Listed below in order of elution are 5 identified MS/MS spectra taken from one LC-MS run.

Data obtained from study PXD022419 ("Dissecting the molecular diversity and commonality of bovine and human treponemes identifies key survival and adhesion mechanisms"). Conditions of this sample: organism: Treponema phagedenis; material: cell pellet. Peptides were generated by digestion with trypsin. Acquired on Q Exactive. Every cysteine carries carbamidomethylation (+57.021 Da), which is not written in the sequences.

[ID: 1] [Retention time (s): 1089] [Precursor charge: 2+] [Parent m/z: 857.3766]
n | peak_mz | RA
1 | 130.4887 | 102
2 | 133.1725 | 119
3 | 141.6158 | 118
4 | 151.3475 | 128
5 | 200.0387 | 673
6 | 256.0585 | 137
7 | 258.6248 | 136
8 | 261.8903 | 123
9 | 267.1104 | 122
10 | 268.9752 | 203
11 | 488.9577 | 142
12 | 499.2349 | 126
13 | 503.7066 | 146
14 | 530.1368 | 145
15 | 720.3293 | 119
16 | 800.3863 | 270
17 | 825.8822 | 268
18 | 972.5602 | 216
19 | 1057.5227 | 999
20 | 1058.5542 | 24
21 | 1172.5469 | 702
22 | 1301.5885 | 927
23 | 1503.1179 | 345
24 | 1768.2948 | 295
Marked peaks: y6 800.3863 | y9 +GSI 1057.5227 | y10 +D 1172.5469 | y11 +E 1301.5885 | int HE 267.1104
Top hit: M(ox)QHEDGSITQHCVR (confidence 90%)

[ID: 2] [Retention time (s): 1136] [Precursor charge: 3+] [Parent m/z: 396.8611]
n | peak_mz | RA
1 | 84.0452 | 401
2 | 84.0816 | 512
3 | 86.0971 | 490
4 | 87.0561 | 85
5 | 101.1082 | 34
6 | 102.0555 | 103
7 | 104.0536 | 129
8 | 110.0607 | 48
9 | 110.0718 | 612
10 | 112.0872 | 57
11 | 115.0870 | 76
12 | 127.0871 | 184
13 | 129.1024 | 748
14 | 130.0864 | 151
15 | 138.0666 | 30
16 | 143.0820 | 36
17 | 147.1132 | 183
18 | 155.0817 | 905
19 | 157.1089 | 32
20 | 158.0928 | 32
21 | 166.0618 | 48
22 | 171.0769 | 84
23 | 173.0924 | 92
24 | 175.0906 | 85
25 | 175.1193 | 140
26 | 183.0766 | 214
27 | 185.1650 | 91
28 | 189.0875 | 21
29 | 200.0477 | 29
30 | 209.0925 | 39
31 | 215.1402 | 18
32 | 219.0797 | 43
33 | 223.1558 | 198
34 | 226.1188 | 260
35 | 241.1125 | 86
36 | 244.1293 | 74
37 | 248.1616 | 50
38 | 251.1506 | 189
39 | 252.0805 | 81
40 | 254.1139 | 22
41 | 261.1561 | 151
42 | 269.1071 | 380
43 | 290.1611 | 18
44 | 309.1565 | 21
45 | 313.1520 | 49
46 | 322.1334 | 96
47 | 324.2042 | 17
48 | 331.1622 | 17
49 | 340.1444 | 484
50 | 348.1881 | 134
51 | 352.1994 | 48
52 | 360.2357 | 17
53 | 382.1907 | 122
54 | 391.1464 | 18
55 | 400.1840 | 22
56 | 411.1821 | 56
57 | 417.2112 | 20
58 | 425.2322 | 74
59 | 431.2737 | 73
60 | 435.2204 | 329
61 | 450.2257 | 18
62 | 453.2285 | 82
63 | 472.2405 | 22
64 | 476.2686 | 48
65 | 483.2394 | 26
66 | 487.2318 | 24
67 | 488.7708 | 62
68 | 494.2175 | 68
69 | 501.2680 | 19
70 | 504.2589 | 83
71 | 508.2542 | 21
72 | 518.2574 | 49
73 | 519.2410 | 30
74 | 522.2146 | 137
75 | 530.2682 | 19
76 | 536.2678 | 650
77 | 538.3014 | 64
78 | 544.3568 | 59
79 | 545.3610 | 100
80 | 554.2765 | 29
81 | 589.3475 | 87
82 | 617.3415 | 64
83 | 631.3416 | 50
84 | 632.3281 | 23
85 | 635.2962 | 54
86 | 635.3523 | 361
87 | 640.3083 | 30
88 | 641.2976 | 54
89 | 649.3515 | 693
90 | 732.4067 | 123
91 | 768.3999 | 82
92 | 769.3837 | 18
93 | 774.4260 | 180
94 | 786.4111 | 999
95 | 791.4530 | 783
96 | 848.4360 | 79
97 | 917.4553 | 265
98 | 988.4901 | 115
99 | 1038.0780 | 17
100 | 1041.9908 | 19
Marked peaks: y1 +K 147.1132 | y2 +N 261.1561 | y3 +S 348.1881 | y4 +S 435.2204 | y5 +T 536.2678 | y6 +I 649.3515 | y7 +H 786.4111 | y8 +M 917.4553 | y9 +A 988.4901 | y10^2 +A 530.2682 | y1-H2O 129.1024 | y1-NH3 130.0864 | y3-NH3 331.1622 | y4-H2O 417.2112 | y5-H2O 518.2574 | y5-NH3 519.2410 | y6-H2O 631.3416 | y6-NH3 632.3281 | y7-H2O 768.3999 | y7-NH3 769.3837 | y8-H2O^2 450.2257 | b2-H2O 183.0766 | b3-H2O 254.1139 | b5-H2O 522.2146 | b6-H2O 635.2962 | a1 102.0555 | a2 173.0924 | a3 244.1293 | int AA-CO 115.0870 | int AA 143.0820 | int TS-H2O 171.0769 | int TS 189.0875 | int IT 215.1402 | int HI-CO 223.1558 | int MH-CO 241.1125 | int HI 251.1506 | int MH 269.1071 | int AMH 340.1444 | int HIT 352.1994 | int MHI 382.1907 | int AAMH 411.1821 | int AMHI 453.2285 | int MHIT 483.2394 | imm E-H2O 84.0452 | imm K-NH3 84.0816 | imm L/I 86.0971 | imm N 87.0561 | imm K 101.1082 | imm M 104.0536 | imm H 110.0718
Top hit: EAAMHITSSNK (confidence 99%)

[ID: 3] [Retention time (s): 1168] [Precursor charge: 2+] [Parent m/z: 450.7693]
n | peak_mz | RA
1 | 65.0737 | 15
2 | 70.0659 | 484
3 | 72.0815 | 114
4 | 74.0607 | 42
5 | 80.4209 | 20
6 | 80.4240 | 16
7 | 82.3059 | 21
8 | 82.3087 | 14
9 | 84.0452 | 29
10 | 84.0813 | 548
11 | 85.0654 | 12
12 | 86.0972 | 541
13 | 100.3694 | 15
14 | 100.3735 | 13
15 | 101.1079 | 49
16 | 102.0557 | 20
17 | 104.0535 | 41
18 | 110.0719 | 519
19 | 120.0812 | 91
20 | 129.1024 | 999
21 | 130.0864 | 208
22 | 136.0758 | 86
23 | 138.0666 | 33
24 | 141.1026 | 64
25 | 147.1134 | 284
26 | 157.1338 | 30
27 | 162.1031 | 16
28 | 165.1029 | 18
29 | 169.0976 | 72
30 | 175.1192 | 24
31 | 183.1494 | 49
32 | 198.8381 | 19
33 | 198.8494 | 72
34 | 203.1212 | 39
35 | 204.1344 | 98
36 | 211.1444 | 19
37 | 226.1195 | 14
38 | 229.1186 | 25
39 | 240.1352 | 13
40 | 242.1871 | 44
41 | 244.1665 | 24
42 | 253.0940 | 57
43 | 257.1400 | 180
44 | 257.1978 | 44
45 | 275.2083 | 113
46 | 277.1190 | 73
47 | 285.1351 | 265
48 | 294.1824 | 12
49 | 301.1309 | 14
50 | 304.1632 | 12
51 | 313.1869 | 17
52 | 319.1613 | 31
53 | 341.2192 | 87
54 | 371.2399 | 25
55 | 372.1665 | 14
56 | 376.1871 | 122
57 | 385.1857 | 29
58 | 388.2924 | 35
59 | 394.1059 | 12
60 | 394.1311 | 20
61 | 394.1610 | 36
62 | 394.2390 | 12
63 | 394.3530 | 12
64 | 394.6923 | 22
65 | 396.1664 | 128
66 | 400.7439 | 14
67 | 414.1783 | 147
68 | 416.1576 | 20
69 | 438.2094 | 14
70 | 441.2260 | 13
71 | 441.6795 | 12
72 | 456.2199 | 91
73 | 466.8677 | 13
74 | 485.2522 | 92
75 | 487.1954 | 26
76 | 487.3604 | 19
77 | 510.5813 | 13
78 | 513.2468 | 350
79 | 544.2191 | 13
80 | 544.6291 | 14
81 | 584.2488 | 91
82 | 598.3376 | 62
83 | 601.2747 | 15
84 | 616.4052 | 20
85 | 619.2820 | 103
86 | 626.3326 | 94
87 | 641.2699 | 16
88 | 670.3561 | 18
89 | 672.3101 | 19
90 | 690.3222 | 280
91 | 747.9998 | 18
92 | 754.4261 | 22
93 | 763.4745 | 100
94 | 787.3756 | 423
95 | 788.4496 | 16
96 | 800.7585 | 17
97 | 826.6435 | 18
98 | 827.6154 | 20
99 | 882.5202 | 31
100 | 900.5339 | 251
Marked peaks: y1 +K 147.1134 | y2 +K 275.2083 | y3 +I 388.2924 | y4 +V 487.3604 | y5 +E 616.4052 | y6 +F 763.4745 | b2 +HF 285.1351 | b3 +E 414.1783 | b4 +V 513.2468 | b5 +I 626.3326 | b6 +K 754.4261 | y1-H2O 129.1024 | y1-NH3 130.0864 | y2-H2O 257.1978 | b3-H2O 396.1664 | a2 257.1400 | a4 485.2522 | a5 598.3376 | precursor 900.5339 | int FEV 376.1871 | imm V 72.0815 | imm E-H2O 84.0452 | imm K-NH3 84.0813 | imm L/I 86.0972 | imm K 101.1079 | imm E 102.0557 | imm H 110.0719 | imm F 120.0812
Top hit: HFEVIKK (confidence 99%)
Probably mixed in: LPAYHDGK, charge 2, m/z 450.73; its peaks: y2 204.1344 | b2 211.1444 | y3 319.1613 | y4 456.2199 | y5 619.2820 | y6 690.3222 | y7 787.3756

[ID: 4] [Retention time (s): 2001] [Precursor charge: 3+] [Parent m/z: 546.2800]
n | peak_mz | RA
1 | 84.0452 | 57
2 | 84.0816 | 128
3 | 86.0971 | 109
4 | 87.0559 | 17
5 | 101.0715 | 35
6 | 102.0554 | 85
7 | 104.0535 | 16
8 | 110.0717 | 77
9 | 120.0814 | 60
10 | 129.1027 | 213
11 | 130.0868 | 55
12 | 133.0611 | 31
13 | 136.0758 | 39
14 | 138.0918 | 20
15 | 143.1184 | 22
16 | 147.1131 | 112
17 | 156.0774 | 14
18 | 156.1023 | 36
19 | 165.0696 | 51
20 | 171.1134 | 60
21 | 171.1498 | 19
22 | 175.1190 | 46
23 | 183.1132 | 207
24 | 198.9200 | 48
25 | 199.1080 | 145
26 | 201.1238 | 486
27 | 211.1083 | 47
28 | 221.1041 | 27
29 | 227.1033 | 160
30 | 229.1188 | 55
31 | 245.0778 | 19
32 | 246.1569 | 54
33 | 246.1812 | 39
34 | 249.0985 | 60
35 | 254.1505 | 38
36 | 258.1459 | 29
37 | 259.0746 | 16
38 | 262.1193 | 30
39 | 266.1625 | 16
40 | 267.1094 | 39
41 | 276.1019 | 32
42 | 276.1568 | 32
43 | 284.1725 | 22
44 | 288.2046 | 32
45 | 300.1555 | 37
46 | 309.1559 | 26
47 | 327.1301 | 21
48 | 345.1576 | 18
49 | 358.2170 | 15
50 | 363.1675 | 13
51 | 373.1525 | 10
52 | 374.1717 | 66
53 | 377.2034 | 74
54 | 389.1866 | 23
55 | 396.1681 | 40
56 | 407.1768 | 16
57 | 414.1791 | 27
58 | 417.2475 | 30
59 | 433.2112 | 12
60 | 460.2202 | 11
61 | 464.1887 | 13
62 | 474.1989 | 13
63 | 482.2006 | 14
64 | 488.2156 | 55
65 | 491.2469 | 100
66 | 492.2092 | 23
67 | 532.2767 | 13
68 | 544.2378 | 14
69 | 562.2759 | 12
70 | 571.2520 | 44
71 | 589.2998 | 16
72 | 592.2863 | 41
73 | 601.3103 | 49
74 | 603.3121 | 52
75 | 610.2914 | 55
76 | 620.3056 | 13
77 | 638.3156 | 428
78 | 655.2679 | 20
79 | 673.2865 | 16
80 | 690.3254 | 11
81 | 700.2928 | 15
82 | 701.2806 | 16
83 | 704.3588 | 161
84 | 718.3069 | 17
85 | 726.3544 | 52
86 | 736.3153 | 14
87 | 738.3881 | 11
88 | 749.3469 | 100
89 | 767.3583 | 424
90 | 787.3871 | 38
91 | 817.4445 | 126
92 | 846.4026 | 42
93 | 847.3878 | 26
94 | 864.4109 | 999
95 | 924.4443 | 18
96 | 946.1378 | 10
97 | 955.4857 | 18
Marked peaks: y1 +K 147.1131 | y2 +H 284.1725 | y5 +PND 610.2914 | y6 +K 738.3881 | b2 +EH 267.1094 | b3 +F 414.1791 | b5 +MQ 673.2865 | y1-H2O 129.1027 | y1-NH3 130.0868 | y2-H2O 266.1625 | y5-H2O 592.2863 | b2-H2O 249.0985 | b3-H2O 396.1681 | b5-H2O 655.2679 | a1 102.0554 | imm E-H2O 84.0452 | imm K-NH3 84.0816 | imm L/I 86.0971 | imm N 87.0559 | imm Q 101.0715 | imm M 104.0535 | imm H 110.0717 | imm F 120.0814
Top hit: EHFMQLIKPNDHK (confidence 90%)
Probably mixed in: M(ox)QITADELR, charge 2, m/z 546.77; its peaks: y1 175.1190 | b2 276.1019 | y2 288.2046 | b3 389.1866 | y3 417.2475 | y4 532.2767 | y5 603.3121 | y6 704.3588 | y7 817.4445

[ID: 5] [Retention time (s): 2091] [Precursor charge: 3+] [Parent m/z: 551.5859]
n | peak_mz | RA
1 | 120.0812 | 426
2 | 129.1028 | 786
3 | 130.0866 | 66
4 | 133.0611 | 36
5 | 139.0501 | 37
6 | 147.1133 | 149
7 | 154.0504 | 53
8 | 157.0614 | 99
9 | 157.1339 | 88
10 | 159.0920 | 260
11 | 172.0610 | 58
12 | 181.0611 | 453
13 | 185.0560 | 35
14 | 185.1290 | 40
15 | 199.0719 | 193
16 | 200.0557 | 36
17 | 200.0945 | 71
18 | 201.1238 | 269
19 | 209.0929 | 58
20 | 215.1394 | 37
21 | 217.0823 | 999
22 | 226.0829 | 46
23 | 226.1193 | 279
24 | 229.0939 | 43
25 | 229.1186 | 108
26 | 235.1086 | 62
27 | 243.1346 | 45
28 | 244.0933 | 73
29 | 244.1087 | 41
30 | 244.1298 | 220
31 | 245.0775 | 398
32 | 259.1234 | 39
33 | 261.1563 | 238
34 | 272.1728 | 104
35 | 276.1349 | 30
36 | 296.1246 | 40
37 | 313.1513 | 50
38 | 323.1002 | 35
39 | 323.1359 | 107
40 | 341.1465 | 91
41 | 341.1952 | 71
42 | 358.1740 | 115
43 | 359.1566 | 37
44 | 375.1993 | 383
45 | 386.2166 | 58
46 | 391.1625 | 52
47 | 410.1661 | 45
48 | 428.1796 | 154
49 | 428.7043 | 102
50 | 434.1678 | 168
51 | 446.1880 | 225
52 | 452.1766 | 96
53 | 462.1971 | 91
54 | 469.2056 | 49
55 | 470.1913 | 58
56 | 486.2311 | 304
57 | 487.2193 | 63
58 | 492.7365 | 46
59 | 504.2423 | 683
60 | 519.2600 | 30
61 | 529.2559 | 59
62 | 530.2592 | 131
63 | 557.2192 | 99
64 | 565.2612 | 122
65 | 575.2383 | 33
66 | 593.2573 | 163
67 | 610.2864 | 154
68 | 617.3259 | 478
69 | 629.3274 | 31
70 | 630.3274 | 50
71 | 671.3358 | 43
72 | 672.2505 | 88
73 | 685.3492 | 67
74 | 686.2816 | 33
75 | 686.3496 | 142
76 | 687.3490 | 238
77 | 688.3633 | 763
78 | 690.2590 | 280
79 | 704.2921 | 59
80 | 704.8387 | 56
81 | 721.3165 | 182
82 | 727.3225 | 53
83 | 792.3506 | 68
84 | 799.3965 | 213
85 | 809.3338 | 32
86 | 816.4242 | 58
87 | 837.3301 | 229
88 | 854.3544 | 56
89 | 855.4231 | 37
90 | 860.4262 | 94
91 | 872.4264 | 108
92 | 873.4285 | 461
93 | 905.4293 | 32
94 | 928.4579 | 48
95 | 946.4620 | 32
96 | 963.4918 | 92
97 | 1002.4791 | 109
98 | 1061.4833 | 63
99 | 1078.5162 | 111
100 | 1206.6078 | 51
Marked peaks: y1 +K 147.1133 | y2 +N 261.1563 | y3 +N 375.1993 | y4 +E 504.2423 | y5 +I 617.3259 | y6 +A 688.3633 | y7 +Q 816.4242 | y8 +F 963.4918 | y9 +D 1078.5162 | y10 +K 1206.6078 | y12^2 +SD 704.8387 | b2 +DE 245.0775 | b6 690.2590 | b7 +F 837.3301 | y1-H2O 129.1028 | y1-NH3 130.0866 | y2-NH3 244.1298 | y3-NH3 358.1740 | y4-H2O 486.2311 | y4-NH3 487.2193 | y4-NH3^2 244.1087 | y6-NH3 671.3358 | y7-NH3 799.3965 | y8-NH3 946.4620 | y9-NH3 1061.4833 | b5-H2O 557.2192 | b6-H2O 672.2505 | b7-H2O^2 410.1661 | a2 217.0823 | a7 809.3338 | int AI-CO 157.1339 | int AI 185.1290 | int IE-CO 215.1394 | int EN-H2O 226.0829 | int NN 229.0939 | int IE 243.1346 | int EN 244.0933 | int FQ 276.1349 | int DKD 359.1566 | int DFQ 391.1625 | int SDKD 446.1880 | int DFQA 462.1971 | int KDFQ 519.2600 | imm F 120.0812
Top hit: DESDKDFQAIENNK (confidence 99%)